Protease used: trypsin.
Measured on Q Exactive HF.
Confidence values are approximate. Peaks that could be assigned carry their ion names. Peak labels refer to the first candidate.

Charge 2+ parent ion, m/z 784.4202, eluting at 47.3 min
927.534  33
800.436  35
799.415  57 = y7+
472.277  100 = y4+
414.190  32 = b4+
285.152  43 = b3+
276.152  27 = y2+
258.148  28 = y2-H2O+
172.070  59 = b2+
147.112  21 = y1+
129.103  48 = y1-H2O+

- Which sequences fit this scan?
  GNIEQVKPETPVEK
Confidence: 0.99

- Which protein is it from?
  Immunoglobulin A1 protease (iga, Q97QP7, Streptococcus pneumoniae), residues 480 to 493.

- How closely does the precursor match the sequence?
  The error is +0.3 ppm relative to the theoretical m/z of 784.4199.

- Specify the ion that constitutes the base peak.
  The peak at m/z 472.277 is y4+: the last 4 residues (PVEK), charge 1+.

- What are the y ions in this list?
  y1, y2, y4 and y7.